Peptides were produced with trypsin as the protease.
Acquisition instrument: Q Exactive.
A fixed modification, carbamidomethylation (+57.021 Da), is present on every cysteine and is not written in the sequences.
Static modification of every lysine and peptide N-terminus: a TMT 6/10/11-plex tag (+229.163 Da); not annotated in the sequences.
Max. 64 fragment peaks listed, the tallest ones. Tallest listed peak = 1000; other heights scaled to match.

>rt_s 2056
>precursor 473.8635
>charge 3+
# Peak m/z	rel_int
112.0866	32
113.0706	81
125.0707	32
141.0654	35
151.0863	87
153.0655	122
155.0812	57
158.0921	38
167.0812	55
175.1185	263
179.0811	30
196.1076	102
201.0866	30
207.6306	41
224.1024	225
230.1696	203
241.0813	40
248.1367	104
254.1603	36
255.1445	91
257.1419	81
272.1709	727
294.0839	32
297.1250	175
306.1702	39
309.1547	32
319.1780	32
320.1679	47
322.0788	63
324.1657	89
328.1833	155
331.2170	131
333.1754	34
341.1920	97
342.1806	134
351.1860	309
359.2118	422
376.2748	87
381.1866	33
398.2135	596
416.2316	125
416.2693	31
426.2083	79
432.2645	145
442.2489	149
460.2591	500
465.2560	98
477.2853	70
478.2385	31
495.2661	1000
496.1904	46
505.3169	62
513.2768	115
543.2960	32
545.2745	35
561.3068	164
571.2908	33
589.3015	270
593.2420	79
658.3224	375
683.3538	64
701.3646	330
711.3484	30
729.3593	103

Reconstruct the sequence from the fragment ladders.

With m/z 473.8635 and charge 3+, the precursor has a neutral mass of 1418.569 Da.

y series, C-terminal residue first, counted from water plus a proton (19.018):
y1 175.1185: +156.1007 = R
y2 272.1709: +97.0524 = P
y ion 496.1904: +224.0195 = a stretch that the mass alone does not identify
y ion 593.2420: +97.0516 = P
Spacing between the final y ion and MH+: 826.33 = a stretch that the mass alone does not identify

b ladder as read from the N-terminus, with a proton (1.007) as the base:
b1 359.2118: +358.2045 = E with the terminal +229.16
b2 460.2591: +101.0473 = T
b3 589.3015: +129.0424 = E

b 589.3015 plus y 593.2420 differs from the neutral mass plus two protons by 238.04 = a stretch that the mass alone does not identify

Result: ETE[238.04 Da]P[224.0195 Da]PR, incomplete where a mass is shown.

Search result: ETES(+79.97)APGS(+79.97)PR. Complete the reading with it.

The gap of 238.04 is S(+79.97)A, calculated 238.035.
The gap of 224.0195 is GS(+79.97), calculated 224.020.
Peptide mass: 1418.568 Da (calculated).

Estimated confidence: confident
What each peak is: 175.1185 y1, 272.1709 y2, 496.1904 y4, 593.2420 y5, 297.1250 y5^2, 359.2118 b1, 460.2591 b2, 589.3015 b3, 158.0921 y1-17, 254.1603 y2-18, 255.1445 y2-17, 341.1920 y3-98, 398.2135 y4-98, 495.2661 y5-98, 248.1367 y5-98^2, 442.2489 b2-18, 571.2908 b3-18, 658.3224 b4-98, 729.3593 b5-98, 331.2170 a1, 432.2645 a2, 561.3068 a3, 155.0812 internal PG, 322.0788 internal PGS(+79.97), 112.0866 imm(R-17), 230.1696 cleaved tag